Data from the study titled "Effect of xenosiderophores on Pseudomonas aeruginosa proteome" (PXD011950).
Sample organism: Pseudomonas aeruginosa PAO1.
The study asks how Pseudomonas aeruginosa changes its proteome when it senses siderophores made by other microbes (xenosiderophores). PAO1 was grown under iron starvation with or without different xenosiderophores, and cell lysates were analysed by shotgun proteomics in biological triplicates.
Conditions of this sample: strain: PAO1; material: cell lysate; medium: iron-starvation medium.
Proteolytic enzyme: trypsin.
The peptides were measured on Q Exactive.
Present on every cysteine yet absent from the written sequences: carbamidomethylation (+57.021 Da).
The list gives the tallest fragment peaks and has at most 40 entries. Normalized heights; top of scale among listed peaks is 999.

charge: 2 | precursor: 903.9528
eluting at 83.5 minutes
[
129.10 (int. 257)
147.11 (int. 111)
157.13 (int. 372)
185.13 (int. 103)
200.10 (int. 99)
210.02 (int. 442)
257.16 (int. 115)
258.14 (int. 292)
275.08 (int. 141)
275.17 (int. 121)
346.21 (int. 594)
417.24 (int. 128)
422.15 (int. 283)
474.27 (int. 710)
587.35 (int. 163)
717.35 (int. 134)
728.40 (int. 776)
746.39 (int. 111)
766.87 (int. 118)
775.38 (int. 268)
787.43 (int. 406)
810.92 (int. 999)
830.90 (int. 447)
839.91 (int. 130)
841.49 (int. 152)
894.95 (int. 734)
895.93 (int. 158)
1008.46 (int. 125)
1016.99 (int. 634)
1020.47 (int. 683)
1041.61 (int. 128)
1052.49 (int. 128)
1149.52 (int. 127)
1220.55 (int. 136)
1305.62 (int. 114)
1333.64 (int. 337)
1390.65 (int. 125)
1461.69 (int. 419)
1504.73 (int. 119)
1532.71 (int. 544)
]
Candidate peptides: {"ADEAYRKADEALGAAQK": "confident"}
Mods: none
Error: +0.1 ppm
Share of listed intensity explained: 70%
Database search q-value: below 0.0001
Interpreted peaks: 147.11 (y1), 275.17 (y2), 346.21 (y3), 417.24 (y4), 474.27 (y5), 587.35 (y6), 787.43 (y8), 746.39 (y14(2+)), 810.92 (y15(2+)), 1020.47 (b9), 1149.52 (b10), 1220.55 (b11), 1333.64 (b12), 1390.65 (b13), 1461.69 (b14), 1532.71 (b15), 766.87 (b15(2+)), 830.90 (b16(2+)), 129.10 (y1-18), 257.16 (y2-18), 258.14 (y2-17), 1504.73 (a15), 894.95 (prec-18(2+)), 157.13 (internal AL-28), 185.13 (internal AL), 200.10 (internal AQ)